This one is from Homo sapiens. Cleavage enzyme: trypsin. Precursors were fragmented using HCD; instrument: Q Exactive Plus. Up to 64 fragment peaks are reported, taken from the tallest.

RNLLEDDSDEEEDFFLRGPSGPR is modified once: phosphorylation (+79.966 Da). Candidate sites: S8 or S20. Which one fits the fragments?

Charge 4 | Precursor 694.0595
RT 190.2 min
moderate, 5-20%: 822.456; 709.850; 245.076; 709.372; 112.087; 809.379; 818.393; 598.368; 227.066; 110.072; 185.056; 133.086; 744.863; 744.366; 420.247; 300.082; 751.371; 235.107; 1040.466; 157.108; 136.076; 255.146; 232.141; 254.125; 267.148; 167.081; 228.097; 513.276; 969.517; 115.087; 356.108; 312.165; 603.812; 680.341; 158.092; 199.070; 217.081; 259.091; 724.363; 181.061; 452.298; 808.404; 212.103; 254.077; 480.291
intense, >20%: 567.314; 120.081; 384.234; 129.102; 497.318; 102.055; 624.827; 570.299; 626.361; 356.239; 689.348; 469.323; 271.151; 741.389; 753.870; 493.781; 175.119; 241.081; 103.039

Supporting ion data: y_10^2 at 567.314, y_6 at 570.299 and y_11^2 at 624.827. Fit: S8, not S20. The modification is placed on S8, which gives RNLLEDDS[Phospho]DEEEDFFLRGPSGPR.

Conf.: 99%
Interpreted peaks:
mz,ion
102.055,E immonium
112.087,R-17 immonium
120.081,F immonium
157.108,y_1-18
158.092,y_1-17
175.119,y_1
217.081,internal-ED-28
227.066,internal-ED-18
241.081,internal-EE-18
245.076,internal-ED
254.125,b_2-17
255.146,y_2-17
259.091,internal-EE
271.151,b_2
312.165,y_3-17
356.239,a_3
384.234,b_3
420.247,y_8^2
469.323,a_4
480.291,b_4-17
493.781,y_9^2
497.318,b_4
513.276,y_5
567.314,y_10^2
570.299,y_6
598.368,a_5
624.827,y_11^2
626.361,b_5
680.341,y_12-18^2
689.348,y_12^2
709.372,y_7-17
724.363,b_6-17
741.389,b_6
744.863,y_13-18^2
753.870,y_13^2
809.379,y_14-18^2
818.393,y_14^2
822.456,y_8-17
969.517,y_9-17
1040.466,b_9-98